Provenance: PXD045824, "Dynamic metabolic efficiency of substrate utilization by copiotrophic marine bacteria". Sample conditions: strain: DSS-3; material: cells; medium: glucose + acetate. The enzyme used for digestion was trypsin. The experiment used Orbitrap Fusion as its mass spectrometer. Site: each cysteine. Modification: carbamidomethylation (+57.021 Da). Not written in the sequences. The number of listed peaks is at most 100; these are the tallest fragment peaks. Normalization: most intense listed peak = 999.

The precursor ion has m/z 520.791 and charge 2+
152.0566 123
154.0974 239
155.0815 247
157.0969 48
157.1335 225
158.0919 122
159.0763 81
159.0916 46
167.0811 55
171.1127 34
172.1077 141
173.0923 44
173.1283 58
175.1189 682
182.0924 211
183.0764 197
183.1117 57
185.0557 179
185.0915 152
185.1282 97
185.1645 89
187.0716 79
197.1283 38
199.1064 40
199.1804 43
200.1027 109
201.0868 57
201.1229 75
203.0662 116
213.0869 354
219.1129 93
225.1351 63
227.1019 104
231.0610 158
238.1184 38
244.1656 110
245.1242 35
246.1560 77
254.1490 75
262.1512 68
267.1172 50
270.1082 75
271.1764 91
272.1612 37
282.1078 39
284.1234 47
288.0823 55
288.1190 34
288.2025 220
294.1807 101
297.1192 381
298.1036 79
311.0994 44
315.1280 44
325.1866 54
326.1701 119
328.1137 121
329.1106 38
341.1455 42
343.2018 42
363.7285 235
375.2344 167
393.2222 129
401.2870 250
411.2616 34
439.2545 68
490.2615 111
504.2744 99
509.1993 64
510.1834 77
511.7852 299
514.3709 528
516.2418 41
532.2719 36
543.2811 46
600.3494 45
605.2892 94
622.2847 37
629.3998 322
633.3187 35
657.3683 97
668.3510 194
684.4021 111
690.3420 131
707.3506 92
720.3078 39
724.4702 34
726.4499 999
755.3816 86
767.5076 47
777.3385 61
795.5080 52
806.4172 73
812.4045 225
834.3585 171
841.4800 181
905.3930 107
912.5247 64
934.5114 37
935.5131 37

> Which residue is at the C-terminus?
R, arginine.

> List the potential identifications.
1. QADPDLIIR (secure, 99%)

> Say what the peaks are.
* 158.0919 = y1-NH3
* 159.0763 = AD-CO internal
* 172.1077 = a2
* 175.1189 = y1
* 182.0924 = b2-H2O
* 183.0764 = b2-NH3
* 185.0915 = DP-CO internal
* 187.0716 = AD internal
* 200.1027 = b2
* 213.0869 = DP internal
* 271.1764 = y2-NH3
* 284.1234 = ADP internal
* 288.2025 = y2
* 297.1192 = b3-H2O
* 298.1036 = b3-NH3
* 315.1280 = b3
* 326.1701 = PDL internal
* 328.1137 = DPD internal
* 363.7285 = y6²⁺
* 401.2870 = y3
* 439.2545 = PDLI internal
* 509.1993 = b5-H2O
* 510.1834 = b5-NH3
* 511.7852 = parent-H2O²⁺
* 514.3709 = y4
* 622.2847 = b6-H2O
* 629.3998 = y5
* 726.4499 = y6
* 841.4800 = y7
Likely also present: DDGSFQFAR (2+), giving b2 231.0610, y2 246.1560, b3 288.0823, y3 393.2222, y5 668.3510, y6 755.3816, y7 812.4045